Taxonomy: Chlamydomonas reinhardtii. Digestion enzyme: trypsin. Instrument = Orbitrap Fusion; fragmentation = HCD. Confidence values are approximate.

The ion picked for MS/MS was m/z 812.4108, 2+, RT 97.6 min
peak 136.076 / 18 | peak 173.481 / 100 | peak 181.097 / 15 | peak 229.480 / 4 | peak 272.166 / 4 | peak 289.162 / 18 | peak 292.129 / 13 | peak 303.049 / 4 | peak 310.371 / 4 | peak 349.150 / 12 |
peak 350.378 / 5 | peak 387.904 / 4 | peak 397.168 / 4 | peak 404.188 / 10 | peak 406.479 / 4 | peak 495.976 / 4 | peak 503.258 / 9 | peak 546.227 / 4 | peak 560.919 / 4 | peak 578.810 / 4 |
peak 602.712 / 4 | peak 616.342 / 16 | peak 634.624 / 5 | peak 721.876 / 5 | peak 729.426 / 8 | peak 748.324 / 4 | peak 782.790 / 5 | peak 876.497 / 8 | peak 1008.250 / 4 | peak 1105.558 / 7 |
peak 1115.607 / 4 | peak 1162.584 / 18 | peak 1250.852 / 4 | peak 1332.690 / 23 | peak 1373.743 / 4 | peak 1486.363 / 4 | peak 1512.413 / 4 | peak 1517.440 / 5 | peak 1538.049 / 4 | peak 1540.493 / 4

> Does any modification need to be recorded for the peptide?
Negative.

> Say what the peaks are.
y2 +NR 289.16
y3 +D 404.19
y4 +V 503.26
y5 +L 616.34
y6 +I 729.43
y7 +F 876.50
y9 +ND 1105.56
y10 +G 1162.58
y12 +GL 1332.69
b2 +YQ 292.13
b3 +G 349.15
b7 748.32
y13-H2O(2+) 721.88
immonium Y 136.08

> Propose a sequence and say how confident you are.
YQGLGNDFILVDNR
Reliability: 99%

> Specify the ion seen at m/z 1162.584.
The m/z 1162.584 peak is y10, meaning the last 10 residues (GNDFILVDNR), charge 1+.

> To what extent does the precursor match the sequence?
The deviation from the calculated m/z of 812.4099 is +1.1 ppm.

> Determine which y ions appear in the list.
y2, y3, y4, y5, y6, y7, y9, y10 and y12.